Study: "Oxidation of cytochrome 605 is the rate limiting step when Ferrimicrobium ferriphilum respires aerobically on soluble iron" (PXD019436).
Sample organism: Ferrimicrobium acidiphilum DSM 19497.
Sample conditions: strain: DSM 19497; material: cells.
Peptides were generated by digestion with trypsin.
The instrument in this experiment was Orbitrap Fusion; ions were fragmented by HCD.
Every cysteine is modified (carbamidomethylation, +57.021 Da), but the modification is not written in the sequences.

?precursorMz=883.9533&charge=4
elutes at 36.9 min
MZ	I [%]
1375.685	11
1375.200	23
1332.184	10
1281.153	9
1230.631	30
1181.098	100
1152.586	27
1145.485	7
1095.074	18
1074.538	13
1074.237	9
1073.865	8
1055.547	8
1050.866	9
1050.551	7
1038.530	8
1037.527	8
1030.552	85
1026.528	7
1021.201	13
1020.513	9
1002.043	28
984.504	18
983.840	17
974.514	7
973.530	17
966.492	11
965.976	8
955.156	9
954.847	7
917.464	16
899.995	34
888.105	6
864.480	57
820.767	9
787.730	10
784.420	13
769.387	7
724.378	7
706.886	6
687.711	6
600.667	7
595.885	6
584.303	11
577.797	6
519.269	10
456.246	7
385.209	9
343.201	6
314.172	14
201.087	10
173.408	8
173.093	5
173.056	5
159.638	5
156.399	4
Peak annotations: 864.48: y15²⁺, 900.00: y16²⁺ +A, 973.53: y17²⁺ +F, 1002.04: y18²⁺ +G, 1030.55: y19²⁺ +G, 1095.07: y20²⁺ +E, 1152.59: y21²⁺ +D, 1181.10: y22²⁺ +G, 787.73: y22³⁺, 1230.63: y23²⁺ +V, 1281.15: y24²⁺ +T, 1375.20: y26²⁺ +ST, 983.84: y28³⁺ +SL, 1026.53: y29³⁺ +Q, 201.09: b2 +AE, 314.17: b3 +L, 385.21: b4 +A, 456.25: b5 +A, 584.30: b6 +Q, 784.42: b8 +SL, 1055.55: b11-H2O, 173.09: a2, 173.06: int(GD)
Proposed sequence: AELAAQSLSTTVGDEGGFAPNLHSHQEALELLVK (0.99)
Molecular formula: C154H246N42O53
Explained intensity: 66%
Bonds covered: 16 of 33
Organism: Ferrimicrobium acidiphilum
Precursor neutral mass: 3531.784 Da